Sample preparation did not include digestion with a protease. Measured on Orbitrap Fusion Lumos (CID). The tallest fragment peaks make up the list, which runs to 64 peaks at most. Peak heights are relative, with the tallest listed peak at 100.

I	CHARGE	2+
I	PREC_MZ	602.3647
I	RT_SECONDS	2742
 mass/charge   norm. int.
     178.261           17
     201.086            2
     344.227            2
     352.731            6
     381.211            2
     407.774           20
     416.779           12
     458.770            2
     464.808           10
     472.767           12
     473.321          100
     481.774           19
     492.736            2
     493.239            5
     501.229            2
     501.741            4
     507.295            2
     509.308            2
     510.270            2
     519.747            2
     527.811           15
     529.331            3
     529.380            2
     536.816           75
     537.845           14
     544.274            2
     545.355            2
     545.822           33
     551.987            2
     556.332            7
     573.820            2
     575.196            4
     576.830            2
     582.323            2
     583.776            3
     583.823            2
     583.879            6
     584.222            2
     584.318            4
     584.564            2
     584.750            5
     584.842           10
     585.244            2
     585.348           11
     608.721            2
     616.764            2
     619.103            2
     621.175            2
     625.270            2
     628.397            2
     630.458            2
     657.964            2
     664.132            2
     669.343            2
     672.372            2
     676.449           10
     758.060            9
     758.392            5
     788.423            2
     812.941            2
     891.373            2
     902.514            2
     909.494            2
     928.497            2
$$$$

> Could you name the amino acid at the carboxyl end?
That is leucine or isoleucine (L/I).

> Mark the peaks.
416.779 [y6^2+], 464.808 [y7-NH3^2+], 472.767 [b7^2+], 473.321 [y7^2+], 510.270 [b4-H2O], 527.811 [b8-H2O^2+], 529.331 [y8-NH3^2+], 529.380 [y4], 536.816 [b8^2+], 537.845 [y8^2+], 545.355 [FLRK internal], 676.449 [y5], 788.423 [b6]

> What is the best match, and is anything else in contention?
EEIRFLRKI
Match confidence: 0.99

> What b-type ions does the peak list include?
b6, b7 and b8.

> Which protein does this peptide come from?
Glial fibrillary acidic protein (GFAP, P14136), residues 195 to 203.

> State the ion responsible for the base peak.
The annotation at m/z 473.321 is y7^2+, which stands for the last 7 residues (IRFLRKI), charge 2+.